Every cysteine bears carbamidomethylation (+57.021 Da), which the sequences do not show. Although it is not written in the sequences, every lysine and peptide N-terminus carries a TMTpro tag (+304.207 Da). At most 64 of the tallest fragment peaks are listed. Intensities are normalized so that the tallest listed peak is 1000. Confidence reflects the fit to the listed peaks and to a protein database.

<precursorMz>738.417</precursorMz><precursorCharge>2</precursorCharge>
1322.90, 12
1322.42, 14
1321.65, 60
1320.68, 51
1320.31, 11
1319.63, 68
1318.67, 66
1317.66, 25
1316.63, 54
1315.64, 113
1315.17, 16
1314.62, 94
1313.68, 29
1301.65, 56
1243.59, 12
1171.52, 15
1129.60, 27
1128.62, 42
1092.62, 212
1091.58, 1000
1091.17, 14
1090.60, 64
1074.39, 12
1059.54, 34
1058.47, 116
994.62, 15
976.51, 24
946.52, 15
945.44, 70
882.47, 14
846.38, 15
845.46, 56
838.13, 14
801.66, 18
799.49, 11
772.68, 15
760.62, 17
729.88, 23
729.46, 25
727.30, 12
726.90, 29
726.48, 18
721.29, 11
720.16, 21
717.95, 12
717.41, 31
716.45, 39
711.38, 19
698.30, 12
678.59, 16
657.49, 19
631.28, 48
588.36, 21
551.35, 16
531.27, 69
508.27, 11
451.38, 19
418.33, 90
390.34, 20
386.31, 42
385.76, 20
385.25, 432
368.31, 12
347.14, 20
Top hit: LLGQEMDPLR 0.99
Molecular formula: C58[13C]7H111N15[15N]2O19S; Precursor neutral mass: 1474.819 Da; Order not shown by the fragments: P8-L9
Annotation: 1091.58 (b7), 385.25 (y3), 1092.62 (b7 iso1), 1058.47 (y9), 418.33 (b1), 945.44 (y8), 531.27 (b2), 845.46 (b5), 1301.65 (b9), 631.28 (y5), 716.45 (b4), 1059.54 (y9 iso1), 729.46 (parent-18^2), 976.51 (b6), 588.36 (b3), 946.52 (y8 iso1), 846.38 (b5 iso1)

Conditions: The specimen is from Macaca mulatta. Experimental condition: run type: fraction series; material: seminal fluid; mixed conditions: pre-THC, moderate THC, heavy THC and post-discontinuation samples plus pooled reference. The enzyme used for digestion was trypsin. Measurements were performed with Orbitrap Fusion as the instrument. Fragments were measured at unit resolution, so match them within 0.5 m/z.